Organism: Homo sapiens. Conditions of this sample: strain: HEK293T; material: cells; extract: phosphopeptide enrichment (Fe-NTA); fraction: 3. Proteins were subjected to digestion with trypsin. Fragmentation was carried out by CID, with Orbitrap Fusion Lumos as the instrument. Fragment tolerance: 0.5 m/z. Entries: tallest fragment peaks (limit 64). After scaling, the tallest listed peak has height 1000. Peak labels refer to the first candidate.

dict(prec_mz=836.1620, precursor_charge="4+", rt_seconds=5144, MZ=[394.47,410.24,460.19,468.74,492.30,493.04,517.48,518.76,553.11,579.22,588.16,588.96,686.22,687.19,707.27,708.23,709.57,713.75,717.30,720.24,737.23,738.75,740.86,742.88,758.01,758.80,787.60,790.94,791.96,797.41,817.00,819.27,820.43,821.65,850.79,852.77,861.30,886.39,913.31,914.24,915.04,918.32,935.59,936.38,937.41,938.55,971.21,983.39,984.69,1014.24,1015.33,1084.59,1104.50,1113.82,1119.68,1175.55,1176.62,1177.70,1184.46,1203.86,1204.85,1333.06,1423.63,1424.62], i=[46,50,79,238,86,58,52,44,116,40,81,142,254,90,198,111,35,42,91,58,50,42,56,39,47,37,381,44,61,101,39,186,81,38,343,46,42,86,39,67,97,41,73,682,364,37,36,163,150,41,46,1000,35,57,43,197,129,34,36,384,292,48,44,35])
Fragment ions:
460.19 → y(4)
686.22 → y(6)
886.39 → y(8)
983.39 → y(9)
492.30 → y(9)++
850.79 → y(16)++
1119.68 → y(21)++
1203.86 → y(23)++
936.38 → b(6)
1104.50 → b(8)
1175.55 → b(9)
410.24 → b(2)-H3PO4
720.24 → b(4)-H2O
819.27 → b(5)-H2O
918.32 → b(6)-H2O
935.59 → b(7)-H3PO4
1015.33 → b(7)-H2O
468.74 → b(6)++ or b(7)-H3PO4++
687.19 → y(6) isotope
820.43 → b(5)-H2O isotope
937.41 → b(6) isotope
1176.62 → b(9) isotope
Leading candidate: (tmt)-T(ph)PETVVPAAPELQPSTSTDQPVTPEPTSR 0.95
Mods: a TMT 6/10/11-plex tag on the N-terminus and phosphorylation on T1; Precursor error: -2.7 ppm; Intensity explained: 48%; Backbone bonds with an ion: 8 of 28; Source protein: Mediator of DNA damage checkpoint protein 1 (MDC1, Q14676); Location: 1526-1554; Taxon: Homo sapiens